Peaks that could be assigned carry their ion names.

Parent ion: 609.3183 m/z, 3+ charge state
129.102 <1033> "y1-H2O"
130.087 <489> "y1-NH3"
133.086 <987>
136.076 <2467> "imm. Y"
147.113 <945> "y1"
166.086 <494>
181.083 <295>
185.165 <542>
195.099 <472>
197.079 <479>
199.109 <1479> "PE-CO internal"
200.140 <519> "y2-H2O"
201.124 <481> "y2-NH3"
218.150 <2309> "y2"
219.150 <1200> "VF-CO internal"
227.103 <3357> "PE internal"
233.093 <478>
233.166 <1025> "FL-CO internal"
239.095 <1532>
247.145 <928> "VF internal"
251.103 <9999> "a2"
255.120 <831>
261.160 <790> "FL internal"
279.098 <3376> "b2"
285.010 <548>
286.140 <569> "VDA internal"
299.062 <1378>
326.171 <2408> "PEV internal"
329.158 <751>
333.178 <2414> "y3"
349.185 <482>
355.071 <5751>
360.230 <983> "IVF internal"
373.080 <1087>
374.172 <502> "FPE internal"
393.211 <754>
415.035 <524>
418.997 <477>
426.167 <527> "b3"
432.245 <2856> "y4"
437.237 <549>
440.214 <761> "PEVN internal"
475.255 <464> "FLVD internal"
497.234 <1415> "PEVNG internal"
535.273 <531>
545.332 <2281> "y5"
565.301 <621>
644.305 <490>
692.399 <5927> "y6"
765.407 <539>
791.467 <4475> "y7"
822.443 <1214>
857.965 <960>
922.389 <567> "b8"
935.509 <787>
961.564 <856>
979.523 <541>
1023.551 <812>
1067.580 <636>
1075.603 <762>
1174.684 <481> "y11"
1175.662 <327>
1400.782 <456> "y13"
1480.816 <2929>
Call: DYFPEVNGIVFLVDAK
Match confidence: 99%
PTMs: none; Precursor mass error: +1.8 ppm; Share of listed intensity explained: 65%; Backbone bonds with an ion: 11 of 15; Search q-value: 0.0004; Neutral mass: 1824.933 Da

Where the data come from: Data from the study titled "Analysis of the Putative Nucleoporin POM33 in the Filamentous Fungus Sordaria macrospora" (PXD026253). Species: Sordaria macrospora. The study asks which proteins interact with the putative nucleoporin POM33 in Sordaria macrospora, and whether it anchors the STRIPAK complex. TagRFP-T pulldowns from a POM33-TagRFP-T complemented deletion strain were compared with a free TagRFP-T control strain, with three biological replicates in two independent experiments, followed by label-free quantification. Sample conditions: material: mycelium; medium: biomalt maize medium (BMM), liquid; time: 3 days growth; extract: anti-TagRFP-T pulldown, in-gel tryptic digest. Proteolysis: trypsin. Instrument | Q Exactive HF. Where isotope peaks gave a fragment's charge, it was converted to its singly charged m/z.